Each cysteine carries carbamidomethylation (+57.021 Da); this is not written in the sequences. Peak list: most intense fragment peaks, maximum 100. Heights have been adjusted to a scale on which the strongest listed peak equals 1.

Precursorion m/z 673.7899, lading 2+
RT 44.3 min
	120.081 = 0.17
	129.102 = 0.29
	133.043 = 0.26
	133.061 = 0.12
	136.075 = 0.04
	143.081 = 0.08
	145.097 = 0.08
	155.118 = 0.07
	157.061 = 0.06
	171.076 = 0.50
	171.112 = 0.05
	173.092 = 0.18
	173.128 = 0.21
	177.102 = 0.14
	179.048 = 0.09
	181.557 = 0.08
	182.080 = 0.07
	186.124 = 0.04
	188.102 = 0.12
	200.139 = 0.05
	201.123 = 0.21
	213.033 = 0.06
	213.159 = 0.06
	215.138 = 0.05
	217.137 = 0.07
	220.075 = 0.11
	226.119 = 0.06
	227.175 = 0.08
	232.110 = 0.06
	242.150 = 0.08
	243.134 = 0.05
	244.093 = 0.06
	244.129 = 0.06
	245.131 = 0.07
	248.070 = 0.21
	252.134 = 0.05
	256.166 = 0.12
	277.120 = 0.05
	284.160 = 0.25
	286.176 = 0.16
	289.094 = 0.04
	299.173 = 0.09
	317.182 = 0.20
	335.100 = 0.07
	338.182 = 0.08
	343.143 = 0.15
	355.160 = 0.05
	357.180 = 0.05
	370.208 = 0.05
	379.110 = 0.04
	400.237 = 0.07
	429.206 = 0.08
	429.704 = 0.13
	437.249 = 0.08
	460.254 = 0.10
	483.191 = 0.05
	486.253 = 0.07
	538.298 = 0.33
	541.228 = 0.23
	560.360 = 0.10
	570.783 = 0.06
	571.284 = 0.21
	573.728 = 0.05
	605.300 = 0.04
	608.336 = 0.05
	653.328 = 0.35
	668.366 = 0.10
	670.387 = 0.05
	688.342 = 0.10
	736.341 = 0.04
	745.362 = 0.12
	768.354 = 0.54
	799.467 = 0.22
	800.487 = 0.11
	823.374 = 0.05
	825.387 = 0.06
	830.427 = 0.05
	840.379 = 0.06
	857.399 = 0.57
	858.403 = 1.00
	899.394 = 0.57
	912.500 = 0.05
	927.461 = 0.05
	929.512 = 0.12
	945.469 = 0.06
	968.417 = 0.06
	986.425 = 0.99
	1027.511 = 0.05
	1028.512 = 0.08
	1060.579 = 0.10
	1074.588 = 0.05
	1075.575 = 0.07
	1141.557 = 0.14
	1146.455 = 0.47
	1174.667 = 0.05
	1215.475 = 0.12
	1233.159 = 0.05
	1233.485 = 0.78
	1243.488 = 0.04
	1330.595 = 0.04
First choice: ISCSMDDTVRY, 99%
PTMs: only the fixed ones | Formula: C54H87N15O21S2 | Bonds covered: 10 of 10 | Species: Homo sapiens | Neutral mass: 1345.565 Da
Peak identities:
182.080,y1
338.182,y2
437.249,y3
538.298,y4
653.328,y5
768.354,y6
899.394,y7
986.425,y8
1146.455,y9
573.728,y9++
1233.485,y10
201.123,b2
968.417,y8-H2O
1215.475,y10-H2O
343.143,b3-H2O
173.128,a2
335.100,internal SCS
379.110,internal CSM
133.043,immonium C(cam)
136.075,immonium Y

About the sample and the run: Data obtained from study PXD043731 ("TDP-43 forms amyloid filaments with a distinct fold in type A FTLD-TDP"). organism=Homo sapiens. Sarkosyl-insoluble, pronase-treated TDP-43 filaments dissolved in HFIP, reduced, alkylated, chymotrypsin-digested, STAGE-tip fractionated; nanoLC C18 (HSS T3) on Orbitrap Eclipse, DDA HCD MS2. Proteins were cut into peptides with chymotrypsin. Instrument used: Orbitrap Eclipse. Fragmentation used: HCD.